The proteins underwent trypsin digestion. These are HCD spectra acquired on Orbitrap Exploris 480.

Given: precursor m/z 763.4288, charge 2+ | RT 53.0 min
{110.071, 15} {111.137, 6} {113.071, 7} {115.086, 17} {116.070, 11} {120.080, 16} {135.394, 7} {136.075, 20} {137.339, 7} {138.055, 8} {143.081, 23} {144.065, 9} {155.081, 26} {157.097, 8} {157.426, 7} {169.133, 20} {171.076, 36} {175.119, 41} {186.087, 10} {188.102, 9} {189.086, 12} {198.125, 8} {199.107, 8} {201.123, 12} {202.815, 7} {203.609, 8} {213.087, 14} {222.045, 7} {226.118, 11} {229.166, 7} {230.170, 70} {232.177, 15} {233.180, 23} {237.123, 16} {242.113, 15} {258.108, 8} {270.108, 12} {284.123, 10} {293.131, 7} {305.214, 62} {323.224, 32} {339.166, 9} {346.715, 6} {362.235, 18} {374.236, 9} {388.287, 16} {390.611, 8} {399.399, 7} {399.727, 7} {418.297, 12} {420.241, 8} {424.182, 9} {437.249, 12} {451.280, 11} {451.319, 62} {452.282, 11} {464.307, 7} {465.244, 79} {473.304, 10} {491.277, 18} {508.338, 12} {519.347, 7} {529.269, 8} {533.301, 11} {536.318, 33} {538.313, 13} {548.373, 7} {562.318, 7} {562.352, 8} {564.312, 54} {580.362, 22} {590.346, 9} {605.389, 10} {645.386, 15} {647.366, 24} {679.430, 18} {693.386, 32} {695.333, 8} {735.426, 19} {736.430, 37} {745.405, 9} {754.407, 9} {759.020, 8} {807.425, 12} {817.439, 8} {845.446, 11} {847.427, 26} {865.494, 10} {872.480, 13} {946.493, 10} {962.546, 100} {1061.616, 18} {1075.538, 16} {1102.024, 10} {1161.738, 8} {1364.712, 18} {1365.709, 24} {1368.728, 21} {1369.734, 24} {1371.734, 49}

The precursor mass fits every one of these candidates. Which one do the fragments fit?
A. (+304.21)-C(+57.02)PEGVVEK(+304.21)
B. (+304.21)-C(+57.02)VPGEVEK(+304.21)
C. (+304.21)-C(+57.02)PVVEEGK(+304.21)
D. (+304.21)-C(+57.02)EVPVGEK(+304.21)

(B)
Per candidate, the matched b and y ions number 8 for A, 11 for B, 6 for C and 6 for D.

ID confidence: 0.99
Identified fragments: [(284.123, "PGE internal"), (305.214, "cleaved tag"), (437.249, "a1"), (451.319, "y1"), (465.244, "b1"), (536.318, "a2"), (562.352, "y2-H2O"), (564.312, "b2"), (580.362, "y2"), (679.430, "y3"), (847.427, "b5"), (865.494, "y5"), (946.493, "b6"), (962.546, "y6"), (1061.616, "y7"), (1075.538, "b7")]